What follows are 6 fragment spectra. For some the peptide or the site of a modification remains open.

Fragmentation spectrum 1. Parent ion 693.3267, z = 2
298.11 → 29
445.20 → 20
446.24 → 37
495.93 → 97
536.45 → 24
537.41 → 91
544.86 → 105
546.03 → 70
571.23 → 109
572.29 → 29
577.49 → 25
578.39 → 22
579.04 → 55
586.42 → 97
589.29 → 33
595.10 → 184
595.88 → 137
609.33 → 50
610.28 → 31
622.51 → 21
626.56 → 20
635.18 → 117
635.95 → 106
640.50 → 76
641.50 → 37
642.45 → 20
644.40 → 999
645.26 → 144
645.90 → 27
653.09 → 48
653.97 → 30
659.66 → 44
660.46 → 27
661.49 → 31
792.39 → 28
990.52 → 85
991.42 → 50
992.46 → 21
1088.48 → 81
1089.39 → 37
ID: VPTPTNS[Phospho]YTGIR
Estimated confidence: probable
Other possibilities: none
Ion assignments: 298.11 -> b3, 446.24 -> y4, 495.93 -> y9-H3PO4++, 544.86 -> y9++, 586.42 -> y10-H2O++, 595.10 -> y11-H3PO4++ or y10++, 609.33 -> y5, 610.28 -> b6, 644.40 -> parent-H3PO4++, 792.39 -> y7-H3PO4, 990.52 -> y9-H3PO4, 1088.48 -> y9, 1089.39 -> y9 isotope

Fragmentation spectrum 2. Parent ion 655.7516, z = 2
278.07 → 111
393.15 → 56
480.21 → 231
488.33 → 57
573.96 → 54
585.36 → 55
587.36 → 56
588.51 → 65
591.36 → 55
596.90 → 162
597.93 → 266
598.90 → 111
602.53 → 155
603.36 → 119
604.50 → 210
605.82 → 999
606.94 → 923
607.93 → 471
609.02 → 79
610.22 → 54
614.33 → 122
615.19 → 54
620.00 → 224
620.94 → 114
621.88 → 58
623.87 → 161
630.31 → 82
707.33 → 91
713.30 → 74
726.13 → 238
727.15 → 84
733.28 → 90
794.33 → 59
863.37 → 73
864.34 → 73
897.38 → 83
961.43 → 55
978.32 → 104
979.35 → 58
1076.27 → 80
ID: FSDS[Phospho]SVQSDMK
Estimated confidence: probable
Other possibilities: FS[Phospho]DSSVQSDMK [outside chance]; FSDSS[Phospho]VQSDMK [outside chance]
The doubt is over which residue is modified.
Ion assignments, taking the likeliest candidate: 278.07 -> y2, 393.15 -> y3, 480.21 -> y4, 591.36 -> y5-NH3, 707.33 -> y6, 733.28 -> b7-H3PO4, 794.33 -> y7, 863.37 -> y8-H3PO4, 961.43 -> y8, 978.32 -> y9-H3PO4, 979.35 -> y9-H3PO4 isotope, 1076.27 -> y9

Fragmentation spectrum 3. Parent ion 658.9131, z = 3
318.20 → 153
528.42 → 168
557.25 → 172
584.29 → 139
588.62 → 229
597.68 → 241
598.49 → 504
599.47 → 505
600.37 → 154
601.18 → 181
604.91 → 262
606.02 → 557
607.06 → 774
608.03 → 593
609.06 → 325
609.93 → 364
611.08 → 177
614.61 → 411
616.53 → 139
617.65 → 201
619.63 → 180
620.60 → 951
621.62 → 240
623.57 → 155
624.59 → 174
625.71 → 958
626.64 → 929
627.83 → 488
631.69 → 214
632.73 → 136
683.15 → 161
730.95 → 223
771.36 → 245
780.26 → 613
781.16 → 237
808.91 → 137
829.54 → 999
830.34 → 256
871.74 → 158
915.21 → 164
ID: M[Oxidation]GLVNESDSEDS[Phospho]SEHDK
Estimated confidence: outside chance
Other possibilities: M[Oxidation]GLVNESDS[Phospho]EDSSEHDK [outside chance]; M[Oxidation]GLVNESDSEDSS[Phospho]EHDK [outside chance]
The doubt is over which residue is modified.
Ion assignments, taking the likeliest candidate: 318.20 -> b3, 528.42 -> y4, 557.25 -> y9++, 597.68 -> b11++, 614.61 -> y10++, 631.69 -> b12-H3PO4++, 730.95 -> y13-H3PO4++, 829.54 -> y14++, 915.21 -> b16++

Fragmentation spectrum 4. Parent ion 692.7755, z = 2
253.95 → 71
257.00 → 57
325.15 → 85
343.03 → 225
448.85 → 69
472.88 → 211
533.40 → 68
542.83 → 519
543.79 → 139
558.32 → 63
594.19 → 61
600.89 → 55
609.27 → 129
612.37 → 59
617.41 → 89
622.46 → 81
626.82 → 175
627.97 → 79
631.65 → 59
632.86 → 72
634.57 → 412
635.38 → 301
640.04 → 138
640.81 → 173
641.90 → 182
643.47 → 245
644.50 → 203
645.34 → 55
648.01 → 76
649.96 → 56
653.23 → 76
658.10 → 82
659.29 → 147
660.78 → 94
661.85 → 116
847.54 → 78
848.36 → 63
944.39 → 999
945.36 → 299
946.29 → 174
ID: TTS[Phospho]APPNMDDQK
Estimated confidence: favoured
Other possibilities: TT[Phospho]SAPPNMDDQK [outside chance]; T[Phospho]TSAPPNMDDQK [outside chance]
The doubt is over which residue is modified.
Ion assignments, taking the likeliest candidate: 472.88 -> y8++, 542.83 -> y10-H3PO4++, 617.41 -> b6-H2O, 847.54 -> y7, 944.39 -> y8, 945.36 -> y8 isotope

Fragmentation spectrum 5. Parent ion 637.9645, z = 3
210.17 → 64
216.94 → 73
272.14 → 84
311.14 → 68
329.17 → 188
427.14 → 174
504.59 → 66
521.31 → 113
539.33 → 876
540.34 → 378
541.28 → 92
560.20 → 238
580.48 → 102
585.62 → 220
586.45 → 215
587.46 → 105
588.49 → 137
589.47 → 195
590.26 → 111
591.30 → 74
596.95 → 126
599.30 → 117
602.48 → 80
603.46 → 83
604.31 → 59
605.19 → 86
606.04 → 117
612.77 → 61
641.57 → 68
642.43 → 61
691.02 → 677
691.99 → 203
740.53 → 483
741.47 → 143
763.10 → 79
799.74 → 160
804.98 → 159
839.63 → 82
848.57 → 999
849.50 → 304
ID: TDSEVTSLAASSPARS[Phospho]PR
Estimated confidence: favoured
Other possibilities: TDSEVTSLAASS[Phospho]PARSPR [outside chance]; TDSEVTSLAAS[Phospho]SPARSPR [outside chance]
The doubt is over which residue is modified.
Ion assignments, taking the likeliest candidate: 216.94 -> b2, 272.14 -> y2, 596.95 -> y11++, 691.02 -> y13++, 740.53 -> y14++, 799.74 -> y16-H3PO4++, 804.98 -> y15++, 839.63 -> y16-H2O++ or y8-H3PO4, 848.57 -> y16++

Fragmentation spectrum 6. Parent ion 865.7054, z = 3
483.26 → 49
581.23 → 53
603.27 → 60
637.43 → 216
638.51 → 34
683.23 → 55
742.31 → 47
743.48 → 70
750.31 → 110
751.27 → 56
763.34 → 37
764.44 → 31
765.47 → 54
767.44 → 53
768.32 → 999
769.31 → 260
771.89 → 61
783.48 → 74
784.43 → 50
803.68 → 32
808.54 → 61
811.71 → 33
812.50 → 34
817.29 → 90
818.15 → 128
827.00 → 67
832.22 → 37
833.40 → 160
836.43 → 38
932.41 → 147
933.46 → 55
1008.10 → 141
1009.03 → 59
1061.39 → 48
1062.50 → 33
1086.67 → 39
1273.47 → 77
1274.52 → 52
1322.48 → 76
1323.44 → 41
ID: SGS[Phospho]LRPVM[Oxidation]EGPDPDEGGGGGNIGESK
Estimated confidence: uncertain
Other possibilities: S[Phospho]GSLRPVM[Oxidation]EGPDPDEGGGGGNIGESK [outside chance]
The doubt is over which residue is modified.
Ion assignments, taking the likeliest candidate: 483.26 -> b5-H3PO4, 581.23 -> b5, 637.43 -> y14++, 771.89 -> y17++, 783.48 -> b15-H3PO4++, 818.15 -> y9 or y24+++, 832.22 -> b15++, 833.40 -> parent-H3PO4+++, 836.43 -> y18++, 932.41 -> y11, 933.46 -> y11 isotope, 1008.10 -> y21++, 1061.39 -> y12, 1062.50 -> y12 isotope, 1273.47 -> y14, 1274.52 -> y14 isotope, 1322.48 -> b12, 1323.44 -> b12 isotope

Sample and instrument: Organism of origin: Arabidopsis thaliana. Phosphopeptides enriched from whole plant cell extracts, dephosphorylated, in vitro kinase reaction with 16O4-/18O4-ATP, mixed, phosphopeptide re-enrichment, LC-MS/MS on LTQ Orbitrap Velos. Sample conditions: material: whole cell extract phosphopeptides; treatment: in vitro kinase reaction with SnRK2.6; extract: phosphopeptide enrichment; atp label: 16O4-ATP and 18O4-ATP reactions mixed. The proteins were cleaved with trypsin. MS used: LTQ Orbitrap Velos. Expect fragment mass errors of up to 0.5 m/z.